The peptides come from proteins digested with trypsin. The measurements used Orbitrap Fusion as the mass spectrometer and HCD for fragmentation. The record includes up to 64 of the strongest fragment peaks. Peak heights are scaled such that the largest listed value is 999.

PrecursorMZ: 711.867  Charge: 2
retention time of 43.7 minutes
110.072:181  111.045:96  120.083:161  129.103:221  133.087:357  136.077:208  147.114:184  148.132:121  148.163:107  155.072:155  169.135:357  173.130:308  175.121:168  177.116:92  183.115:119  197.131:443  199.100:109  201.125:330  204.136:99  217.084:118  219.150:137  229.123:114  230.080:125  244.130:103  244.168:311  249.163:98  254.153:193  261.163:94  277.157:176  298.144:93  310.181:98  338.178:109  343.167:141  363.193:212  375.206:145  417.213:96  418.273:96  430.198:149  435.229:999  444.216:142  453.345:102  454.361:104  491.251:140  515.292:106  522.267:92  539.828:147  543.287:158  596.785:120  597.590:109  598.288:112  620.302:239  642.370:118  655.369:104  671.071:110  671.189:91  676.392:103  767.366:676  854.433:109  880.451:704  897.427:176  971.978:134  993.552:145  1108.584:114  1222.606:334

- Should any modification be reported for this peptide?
  No, none to report.

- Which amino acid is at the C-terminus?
  Lysine, written K.

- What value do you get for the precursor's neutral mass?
  Take the m/z, subtract 1.00728, multiply what remains by 2, and you get 1421.719 Da.

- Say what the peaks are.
  y1	147.114
y3	363.193
y4	491.251
y5	620.302
y6	767.366
y7	880.451
y10	1222.606
b2	201.125
b4	430.198
b5	543.287
y1-18	129.103
b2-18	183.115
b3-18	298.144
a2	173.130
a5	515.292
internal DNL	343.167
internal TDNL	444.216
imm. F	120.083

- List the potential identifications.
  1) VTDNLLFEQSEK 99%

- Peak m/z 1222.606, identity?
  Ion y10 is the peak at m/z 1222.606: the last 10 residues (DNLLFEQSEK), charge 1+.

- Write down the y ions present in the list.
  y1, y3, y4, y5, y6, y7 and y10.

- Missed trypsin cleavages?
  None present.